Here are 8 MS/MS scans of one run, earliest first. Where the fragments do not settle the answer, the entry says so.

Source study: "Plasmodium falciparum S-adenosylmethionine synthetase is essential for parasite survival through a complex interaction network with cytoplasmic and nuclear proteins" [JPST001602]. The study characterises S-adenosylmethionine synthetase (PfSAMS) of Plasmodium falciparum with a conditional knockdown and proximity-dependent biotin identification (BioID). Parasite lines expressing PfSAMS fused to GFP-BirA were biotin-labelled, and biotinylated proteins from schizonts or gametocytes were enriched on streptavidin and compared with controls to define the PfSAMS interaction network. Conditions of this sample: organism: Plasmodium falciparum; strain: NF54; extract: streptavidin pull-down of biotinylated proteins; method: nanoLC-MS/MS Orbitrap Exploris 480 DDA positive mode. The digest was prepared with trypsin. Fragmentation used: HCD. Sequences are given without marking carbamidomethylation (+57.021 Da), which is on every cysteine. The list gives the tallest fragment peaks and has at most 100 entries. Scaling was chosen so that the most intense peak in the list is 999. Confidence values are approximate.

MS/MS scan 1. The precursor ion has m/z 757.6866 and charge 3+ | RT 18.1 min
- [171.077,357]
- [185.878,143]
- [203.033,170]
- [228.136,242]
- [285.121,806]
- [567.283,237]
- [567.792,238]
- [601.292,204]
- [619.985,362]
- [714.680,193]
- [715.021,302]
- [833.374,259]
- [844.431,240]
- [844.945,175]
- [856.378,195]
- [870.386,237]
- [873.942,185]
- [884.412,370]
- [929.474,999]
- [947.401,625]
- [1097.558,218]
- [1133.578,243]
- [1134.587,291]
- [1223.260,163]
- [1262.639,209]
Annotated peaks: no assignments
Ranked matches: no peptide assigned

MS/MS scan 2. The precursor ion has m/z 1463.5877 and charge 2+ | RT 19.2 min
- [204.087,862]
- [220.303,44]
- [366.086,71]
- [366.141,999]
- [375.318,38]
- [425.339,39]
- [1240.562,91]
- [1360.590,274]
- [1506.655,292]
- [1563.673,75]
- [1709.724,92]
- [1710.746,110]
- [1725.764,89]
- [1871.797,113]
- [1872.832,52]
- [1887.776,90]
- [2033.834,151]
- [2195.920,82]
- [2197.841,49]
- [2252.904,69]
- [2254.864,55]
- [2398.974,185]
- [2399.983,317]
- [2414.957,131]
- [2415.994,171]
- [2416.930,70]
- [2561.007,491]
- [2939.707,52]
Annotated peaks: no assignments
Ranked matches: not identified

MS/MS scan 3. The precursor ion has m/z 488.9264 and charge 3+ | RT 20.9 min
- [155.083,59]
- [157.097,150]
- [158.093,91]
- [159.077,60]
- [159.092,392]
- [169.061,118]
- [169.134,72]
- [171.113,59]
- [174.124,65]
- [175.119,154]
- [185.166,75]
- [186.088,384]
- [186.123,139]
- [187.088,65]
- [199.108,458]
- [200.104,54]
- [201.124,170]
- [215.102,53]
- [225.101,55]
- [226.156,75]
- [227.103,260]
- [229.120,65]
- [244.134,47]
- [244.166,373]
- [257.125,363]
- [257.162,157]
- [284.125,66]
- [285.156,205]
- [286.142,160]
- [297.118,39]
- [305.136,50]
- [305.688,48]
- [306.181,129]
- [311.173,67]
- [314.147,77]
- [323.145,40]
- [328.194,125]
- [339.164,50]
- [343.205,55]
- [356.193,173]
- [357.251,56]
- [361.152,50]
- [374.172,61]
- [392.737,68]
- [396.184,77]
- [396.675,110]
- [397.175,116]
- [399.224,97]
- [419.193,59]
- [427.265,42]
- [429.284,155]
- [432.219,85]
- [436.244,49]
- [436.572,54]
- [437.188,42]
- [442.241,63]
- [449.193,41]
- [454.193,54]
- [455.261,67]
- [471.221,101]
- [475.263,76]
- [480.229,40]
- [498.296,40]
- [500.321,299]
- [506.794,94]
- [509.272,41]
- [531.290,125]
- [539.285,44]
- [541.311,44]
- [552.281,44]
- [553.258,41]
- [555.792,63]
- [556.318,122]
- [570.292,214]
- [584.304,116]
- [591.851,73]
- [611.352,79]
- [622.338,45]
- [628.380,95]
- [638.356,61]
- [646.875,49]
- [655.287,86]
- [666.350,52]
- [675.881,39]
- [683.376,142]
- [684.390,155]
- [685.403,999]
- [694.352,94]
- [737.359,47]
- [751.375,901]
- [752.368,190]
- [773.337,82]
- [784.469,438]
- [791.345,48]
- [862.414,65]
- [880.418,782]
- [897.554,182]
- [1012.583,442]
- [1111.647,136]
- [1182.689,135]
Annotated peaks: no assignments
Ranked matches: unknown
Seems to contain ions of: VGQAVDIVGQAGKPK [z=3] - 157.10 [b2], 244.17 [y2], 285.16 [b3], 356.19 [b4], 429.28 [y4], 455.26 [b5], 500.32 [y5], 570.29 [b6], 628.38 [y6], 683.38 [b7], 685.40 [y7], 784.47 [y8], 897.55 [y9], 1012.58 [y10], 1111.65 [y11], 1182.69 [y12]

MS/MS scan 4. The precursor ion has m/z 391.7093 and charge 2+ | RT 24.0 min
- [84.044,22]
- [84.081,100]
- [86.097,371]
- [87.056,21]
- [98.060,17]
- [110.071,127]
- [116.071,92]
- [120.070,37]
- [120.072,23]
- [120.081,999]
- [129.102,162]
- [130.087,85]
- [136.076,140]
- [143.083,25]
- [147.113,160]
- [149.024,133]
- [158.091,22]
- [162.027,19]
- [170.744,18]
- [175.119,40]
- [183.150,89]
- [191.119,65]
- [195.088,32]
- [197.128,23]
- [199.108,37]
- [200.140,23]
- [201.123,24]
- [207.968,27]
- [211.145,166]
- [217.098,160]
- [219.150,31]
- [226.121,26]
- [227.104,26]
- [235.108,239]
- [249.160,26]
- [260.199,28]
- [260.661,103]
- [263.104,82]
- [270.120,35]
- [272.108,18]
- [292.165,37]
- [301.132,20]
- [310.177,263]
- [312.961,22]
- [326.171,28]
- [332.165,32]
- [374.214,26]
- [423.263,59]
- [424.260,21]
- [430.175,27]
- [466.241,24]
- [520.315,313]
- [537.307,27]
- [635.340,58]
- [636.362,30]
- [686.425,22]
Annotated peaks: no assignments
Ranked matches: none found

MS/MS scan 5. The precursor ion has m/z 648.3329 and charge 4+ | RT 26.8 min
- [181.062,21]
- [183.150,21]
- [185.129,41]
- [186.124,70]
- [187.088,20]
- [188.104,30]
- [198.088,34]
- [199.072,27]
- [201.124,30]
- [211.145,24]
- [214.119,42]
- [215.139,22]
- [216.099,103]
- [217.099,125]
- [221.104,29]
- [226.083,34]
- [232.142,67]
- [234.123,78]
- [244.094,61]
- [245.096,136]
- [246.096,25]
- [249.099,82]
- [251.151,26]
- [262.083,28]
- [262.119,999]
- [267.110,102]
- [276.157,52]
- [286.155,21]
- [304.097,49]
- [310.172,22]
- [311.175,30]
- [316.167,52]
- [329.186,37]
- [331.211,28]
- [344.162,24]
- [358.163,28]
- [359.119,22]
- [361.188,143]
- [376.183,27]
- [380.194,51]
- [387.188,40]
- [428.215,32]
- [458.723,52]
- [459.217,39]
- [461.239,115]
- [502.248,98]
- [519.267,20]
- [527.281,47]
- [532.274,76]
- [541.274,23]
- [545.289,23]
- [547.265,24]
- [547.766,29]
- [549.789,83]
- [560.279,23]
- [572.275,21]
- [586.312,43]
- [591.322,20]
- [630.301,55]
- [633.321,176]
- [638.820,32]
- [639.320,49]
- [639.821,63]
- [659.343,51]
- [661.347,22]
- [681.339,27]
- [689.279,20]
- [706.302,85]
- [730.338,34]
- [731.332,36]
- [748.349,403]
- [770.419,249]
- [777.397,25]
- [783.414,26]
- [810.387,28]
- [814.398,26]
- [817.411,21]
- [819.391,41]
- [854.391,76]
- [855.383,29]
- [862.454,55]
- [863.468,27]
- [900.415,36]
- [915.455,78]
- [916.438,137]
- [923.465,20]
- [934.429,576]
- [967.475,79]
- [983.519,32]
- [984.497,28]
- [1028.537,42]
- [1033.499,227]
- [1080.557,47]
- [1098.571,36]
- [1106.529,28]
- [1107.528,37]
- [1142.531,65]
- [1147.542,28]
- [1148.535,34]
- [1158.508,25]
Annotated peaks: 376.18 [y3], 706.30 [y6], 819.39 [y7], 916.44 [y8], 458.72 [y8++], 1142.53 [y10], 545.29 [y14+++], 244.09 [b2], 359.12 [b3], 358.16 [b6++], 547.77 [b9++], 591.32 [b15+++], 689.28 [y6-NH3], 226.08 [b2-H2O], 216.10 [a2]
Ranked matches: {"NEDIKDEIHIIKPEPINTDNDK": 0.90}
Modified residues: none | Bond coverage: 10 of 21
Apparently also in the isolation window: FNVWDTAGQEK [z=2] - 262.12 [b2], 276.16 [y2], 361.19 [b3], 461.24 [y4], 532.27 [y5], 547.27 [b4], 633.32 [y6], 748.35 [y7], 934.43 [y8], 1033.50 [y9], 1147.54 [y10]

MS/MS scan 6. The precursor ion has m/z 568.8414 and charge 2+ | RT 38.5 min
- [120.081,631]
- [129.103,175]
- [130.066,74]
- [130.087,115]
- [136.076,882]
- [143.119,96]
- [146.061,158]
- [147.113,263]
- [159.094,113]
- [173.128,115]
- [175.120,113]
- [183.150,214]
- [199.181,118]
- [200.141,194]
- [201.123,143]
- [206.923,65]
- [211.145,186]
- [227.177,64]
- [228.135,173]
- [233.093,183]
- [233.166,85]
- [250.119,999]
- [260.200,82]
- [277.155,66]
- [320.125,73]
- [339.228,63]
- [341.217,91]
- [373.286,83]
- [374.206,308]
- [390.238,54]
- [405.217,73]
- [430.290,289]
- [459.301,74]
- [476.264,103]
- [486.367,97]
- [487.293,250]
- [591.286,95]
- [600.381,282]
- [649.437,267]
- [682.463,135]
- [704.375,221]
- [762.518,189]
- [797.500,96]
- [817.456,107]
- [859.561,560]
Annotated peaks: 147.11 [y1], 260.20 [y2], 373.29 [y3], 486.37 [y4], 649.44 [y5], 762.52 [y6], 859.56 [y7], 430.29 [y7++], 129.10 [y1-H2O], 130.09 [y1-NH3], 250.12 [a2], 183.15 [internal-PL-CO], 199.18 [internal-LL-CO], 211.15 [internal-PL], 227.18 [internal-LL], 277.16 [internal-LY], 487.29 [internal-PLYL], 600.38 [internal-PLYLL], 136.08 [imm Y]
Ranked matches: {"NYPLYLLIK": 0.99}
Modified residues: none | Bond coverage: 7 of 8

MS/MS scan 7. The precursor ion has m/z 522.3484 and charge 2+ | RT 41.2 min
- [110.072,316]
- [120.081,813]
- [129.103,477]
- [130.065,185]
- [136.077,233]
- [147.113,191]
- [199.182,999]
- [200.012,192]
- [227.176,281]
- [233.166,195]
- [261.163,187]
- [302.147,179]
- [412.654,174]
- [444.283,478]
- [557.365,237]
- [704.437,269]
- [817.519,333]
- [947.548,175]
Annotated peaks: 147.11 [y1], 444.28 [y4], 557.37 [y5], 704.44 [y6], 817.52 [y7], 227.18 [b2], 129.10 [y1-H2O], 199.18 [a2], 120.08 [imm F]
Ranked matches: {"IIIFLPSIK": 0.98}
Modified residues: none | Bond coverage: 5 of 8

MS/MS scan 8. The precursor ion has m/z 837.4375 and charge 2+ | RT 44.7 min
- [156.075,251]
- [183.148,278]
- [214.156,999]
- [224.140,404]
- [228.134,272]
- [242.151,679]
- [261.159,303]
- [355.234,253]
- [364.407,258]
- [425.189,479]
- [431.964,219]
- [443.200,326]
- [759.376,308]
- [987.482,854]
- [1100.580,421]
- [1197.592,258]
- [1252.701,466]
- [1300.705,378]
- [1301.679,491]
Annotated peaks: no assignments
Ranked matches: no reliable match